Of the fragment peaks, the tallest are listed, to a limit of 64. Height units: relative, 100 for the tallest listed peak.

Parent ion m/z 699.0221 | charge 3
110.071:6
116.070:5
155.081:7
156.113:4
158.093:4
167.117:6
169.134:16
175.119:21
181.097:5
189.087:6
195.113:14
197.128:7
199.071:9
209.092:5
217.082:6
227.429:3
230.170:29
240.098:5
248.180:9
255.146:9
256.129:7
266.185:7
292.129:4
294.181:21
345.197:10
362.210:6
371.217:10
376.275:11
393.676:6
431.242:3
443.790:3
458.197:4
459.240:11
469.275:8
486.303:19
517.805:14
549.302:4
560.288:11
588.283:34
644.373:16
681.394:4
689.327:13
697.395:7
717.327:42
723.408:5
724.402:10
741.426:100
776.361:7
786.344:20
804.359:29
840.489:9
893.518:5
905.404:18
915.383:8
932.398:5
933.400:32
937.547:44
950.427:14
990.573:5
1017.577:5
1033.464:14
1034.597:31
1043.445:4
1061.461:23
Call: [TMT6plex]-DNEESEQPPVPGTPTLR, probability 0.99
Molecular formula: C86[13C]4H144N23[15N]O33; Monoisotopic mass: 2094.0432 Da; Backbone bonds with an ion: 14 of 16; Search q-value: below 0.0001; Protein: ATP-binding cassette sub-family C member 4 (ABCC4, O15439); Residues: 634-650; Residues whose order the peaks leave open: P14-L16
Peaks accounted for: 175.119: y_1 | 486.303: y_4 | 294.181: y_5^2+ | 644.373: y_6 | 741.426: y_7 | 371.217: y_7^2+ | 840.489: y_8 | 937.547: y_9 | 469.275: y_9^2+ | 1034.597: y_10 | 517.805: y_10^2+ | 345.197: b_1 | 459.240: b_2 | 588.283: b_3 | 717.327: b_4 | 804.359: b_5 | 933.400: b_6 | 1061.461: b_7 | 158.093: y_1-17 | 723.408: y_7-18 | 724.402: y_7-17 | 362.210: y_7-18^2+ | 1017.577: y_10-17 | 786.344: b_5-18 | 915.383: b_6-18 | 1043.445: b_7-18 | 431.242: a_2 | 560.288: a_3 | 689.327: a_4 | 776.361: a_5 | 905.404: a_6 | 1033.464: a_7 | 155.081: PG internal | 167.117: PP-28 internal | 169.134: PV-28 internal | 189.087: ES-28 internal | 195.113: PP internal | 197.128: PV internal | 199.071: ES-18 internal | 217.082: ES internal | 256.129: PGT internal | 549.302: PPVPGT internal | 230.170: intact tag

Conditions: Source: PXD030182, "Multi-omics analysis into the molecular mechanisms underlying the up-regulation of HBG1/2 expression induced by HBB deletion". Sample species: Homo sapiens. Recorded for this sample: strain: HUDEP2; material: cells; mixed conditions: wild type and HBB knockout. Proteins were digested with trypsin. Spectra were acquired by HCD fragmentation; the instrument was LTQ Orbitrap.